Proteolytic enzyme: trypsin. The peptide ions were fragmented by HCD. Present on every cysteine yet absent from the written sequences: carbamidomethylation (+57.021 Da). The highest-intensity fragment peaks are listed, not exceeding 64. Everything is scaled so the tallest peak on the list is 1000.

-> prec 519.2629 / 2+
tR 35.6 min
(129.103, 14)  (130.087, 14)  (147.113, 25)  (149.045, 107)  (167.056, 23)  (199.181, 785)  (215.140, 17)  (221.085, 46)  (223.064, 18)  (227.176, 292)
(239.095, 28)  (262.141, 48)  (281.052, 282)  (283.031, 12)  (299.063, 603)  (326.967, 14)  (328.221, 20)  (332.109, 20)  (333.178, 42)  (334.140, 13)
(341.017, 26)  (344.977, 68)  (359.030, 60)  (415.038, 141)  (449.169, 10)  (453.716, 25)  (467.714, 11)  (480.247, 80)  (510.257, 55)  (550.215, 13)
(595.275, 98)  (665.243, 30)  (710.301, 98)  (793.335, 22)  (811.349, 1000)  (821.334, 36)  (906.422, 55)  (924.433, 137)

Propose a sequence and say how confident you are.
ILTDDFADK (99%)

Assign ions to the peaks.
147.113 [y1], 262.141 [y2], 333.178 [y3], 480.247 [y4], 595.275 [y5], 710.301 [y6], 811.349 [y7], 924.433 [y8], 227.176 [b2], 328.221 [b3], 129.103 [y1-H2O], 130.087 [y1-NH3], 793.335 [y7-H2O], 906.422 [y8-H2O], 453.716 [y8-H2O^2], 199.181 [a2], 510.257 [prec-H2O^2], 215.140 [internal LT], 332.109 [internal TDD], 334.140 [internal DFA], 449.169 [internal DDFA]

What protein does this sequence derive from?
Histone-lysine N-methyltransferase SETDB1 (SETDB1, Q15047), residues 836 to 844.